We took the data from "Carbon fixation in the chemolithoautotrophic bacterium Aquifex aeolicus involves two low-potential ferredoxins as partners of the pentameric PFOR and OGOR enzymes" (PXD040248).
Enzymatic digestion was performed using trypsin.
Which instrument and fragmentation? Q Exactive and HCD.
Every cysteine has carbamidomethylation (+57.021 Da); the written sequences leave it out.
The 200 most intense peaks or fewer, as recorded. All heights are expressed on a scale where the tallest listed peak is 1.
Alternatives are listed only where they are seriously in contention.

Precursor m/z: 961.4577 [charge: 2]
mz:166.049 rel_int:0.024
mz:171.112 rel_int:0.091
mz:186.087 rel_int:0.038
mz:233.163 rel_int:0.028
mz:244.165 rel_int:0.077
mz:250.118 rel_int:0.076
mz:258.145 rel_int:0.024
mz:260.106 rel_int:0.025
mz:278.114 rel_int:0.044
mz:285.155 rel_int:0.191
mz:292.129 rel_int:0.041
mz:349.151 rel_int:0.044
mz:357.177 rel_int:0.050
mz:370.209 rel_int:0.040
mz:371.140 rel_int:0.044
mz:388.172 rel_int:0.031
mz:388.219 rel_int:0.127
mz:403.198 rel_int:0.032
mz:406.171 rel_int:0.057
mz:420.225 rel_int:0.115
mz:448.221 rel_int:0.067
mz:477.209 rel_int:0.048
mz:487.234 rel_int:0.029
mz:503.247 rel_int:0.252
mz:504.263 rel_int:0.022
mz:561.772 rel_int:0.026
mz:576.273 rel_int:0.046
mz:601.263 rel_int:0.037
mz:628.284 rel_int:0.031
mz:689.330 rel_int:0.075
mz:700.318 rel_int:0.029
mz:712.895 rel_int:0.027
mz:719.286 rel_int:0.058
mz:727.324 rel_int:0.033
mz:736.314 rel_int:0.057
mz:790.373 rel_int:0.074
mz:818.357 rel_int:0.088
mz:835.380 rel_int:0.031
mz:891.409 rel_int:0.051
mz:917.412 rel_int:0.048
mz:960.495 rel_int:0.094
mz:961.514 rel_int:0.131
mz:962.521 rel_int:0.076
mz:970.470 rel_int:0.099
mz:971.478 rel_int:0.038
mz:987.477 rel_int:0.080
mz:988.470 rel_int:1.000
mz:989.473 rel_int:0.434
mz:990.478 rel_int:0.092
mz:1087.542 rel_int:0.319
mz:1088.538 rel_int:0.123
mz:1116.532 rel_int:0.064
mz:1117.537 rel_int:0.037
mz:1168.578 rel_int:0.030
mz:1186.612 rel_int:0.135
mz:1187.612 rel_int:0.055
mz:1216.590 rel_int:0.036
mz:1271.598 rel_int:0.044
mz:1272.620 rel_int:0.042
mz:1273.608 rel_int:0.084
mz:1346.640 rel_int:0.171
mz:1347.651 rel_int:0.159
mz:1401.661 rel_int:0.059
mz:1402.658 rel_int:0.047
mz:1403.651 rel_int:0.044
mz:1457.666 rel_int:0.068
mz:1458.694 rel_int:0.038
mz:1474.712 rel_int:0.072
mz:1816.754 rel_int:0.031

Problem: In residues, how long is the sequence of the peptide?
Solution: 17 amino acid residues.

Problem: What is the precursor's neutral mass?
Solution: 1920.901 Da; that is (m/z − 1.00728) times 2.

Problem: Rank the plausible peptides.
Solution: VANYQCVVPTTWN(deam)GSPK, 0.99

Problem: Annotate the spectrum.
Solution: {"171.11": "b2", "186.09": "internal AN", "244.17": "y2", "250.12": "internal NY-CO", "260.11": "internal CV", "278.11": "internal NY", "285.16": "b3", "292.13": "internal YQ", "349.15": "internal ANY", "370.21": "y4-H2O", "388.22": "y4", "406.17": "internal NYQ", "420.23": "a4", "448.22": "b4", "477.21": "internal ANYQ", "487.23": "internal QCVV", "503.25": "y5", "576.27": "b5", "601.26": "internal PTTWN(deam)", "689.33": "y6", "719.29": "b6-NH3", "736.31": "b6", "790.37": "y7", "818.36": "b7-NH3", "835.38": "b7", "891.41": "y8", "917.41": "b8-NH3", "970.47": "y9-H2O", "971.48": "y9-H2O isotope", "988.47": "y9", "989.47": "y9 isotope", "990.48": "y9 2nd isotope", "1087.54": "y10", "1088.54": "y10 isotope", "1168.58": "y11-H2O", "1186.61": "y11", "1187.61": "y11 isotope", "1216.59": "b11-NH3", "1346.64": "y12", "1347.65": "y12 isotope", "1401.66": "b12-H2O", "1402.66": "b12-H2O isotope", "1403.65": "b12-H2O 2nd isotope", "1457.67": "y13-NH3", "1474.71": "y13"}

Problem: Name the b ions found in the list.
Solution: b2, b3, b4, b5, b6 and b7.

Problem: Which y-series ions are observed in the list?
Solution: y2, y4, y5, y6, y7, y8, y9, y10, y11, y12 and y13.

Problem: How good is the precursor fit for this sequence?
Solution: The calculated m/z equals 961.4593; accordingly, the error equals -1.6 ppm.

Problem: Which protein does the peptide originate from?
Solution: Hydrogenase large subunit (mbhL1, O66895), residues 554 to 570.